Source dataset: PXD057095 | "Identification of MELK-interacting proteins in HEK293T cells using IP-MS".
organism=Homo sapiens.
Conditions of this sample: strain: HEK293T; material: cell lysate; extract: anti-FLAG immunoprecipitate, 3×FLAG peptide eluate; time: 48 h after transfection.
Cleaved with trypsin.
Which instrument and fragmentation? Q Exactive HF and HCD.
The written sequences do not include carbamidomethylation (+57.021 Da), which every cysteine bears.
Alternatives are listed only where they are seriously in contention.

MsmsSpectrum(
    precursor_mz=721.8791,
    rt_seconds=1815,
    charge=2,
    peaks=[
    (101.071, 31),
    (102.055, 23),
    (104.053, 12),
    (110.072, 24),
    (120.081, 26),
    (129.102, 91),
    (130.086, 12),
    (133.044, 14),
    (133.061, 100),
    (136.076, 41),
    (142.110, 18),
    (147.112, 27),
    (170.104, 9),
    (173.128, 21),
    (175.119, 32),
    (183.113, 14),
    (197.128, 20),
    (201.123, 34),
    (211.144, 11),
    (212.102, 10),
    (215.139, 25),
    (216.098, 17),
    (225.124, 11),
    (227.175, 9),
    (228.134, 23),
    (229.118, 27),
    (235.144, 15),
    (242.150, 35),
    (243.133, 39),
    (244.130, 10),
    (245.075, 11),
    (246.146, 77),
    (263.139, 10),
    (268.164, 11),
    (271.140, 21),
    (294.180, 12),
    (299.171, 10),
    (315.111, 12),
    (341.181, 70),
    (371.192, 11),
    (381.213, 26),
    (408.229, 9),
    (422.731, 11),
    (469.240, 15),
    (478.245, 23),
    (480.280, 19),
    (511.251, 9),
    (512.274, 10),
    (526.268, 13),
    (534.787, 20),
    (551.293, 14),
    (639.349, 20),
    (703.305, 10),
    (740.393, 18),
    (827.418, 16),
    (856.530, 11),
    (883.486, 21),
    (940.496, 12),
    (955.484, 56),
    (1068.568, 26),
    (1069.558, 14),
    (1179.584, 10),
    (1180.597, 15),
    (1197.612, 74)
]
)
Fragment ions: 133.061 = y1 +N, 246.146 = y2 +I, 639.349 = b6, 740.393 = b7 +T, 827.418 = b8 +S, 955.484 = b9 +Q, 478.245 = b9++, 1068.568 = b10 +L, 534.787 = b10++, 1197.612 = b11 +E, 228.134 = y2-H2O, 229.118 = y2-NH3, 469.240 = b9-H2O++, 371.192 = int. QLE, 511.251 = int. PANDI, 101.071 = immonium Q, 102.055 = immonium E
Peptide call: KPANDITSQLEIN [near certain, 99%]
Modifications: none
Formula: C61H103N17O23
Mass error: +1.6 ppm
Matched intensity: 38%
Bond coverage: 7 of 12
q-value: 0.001
Precursor neutral mass: 1441.744 Da
Specificity: one end was not made by the enzyme
Residues the ladder does not order: K1-I6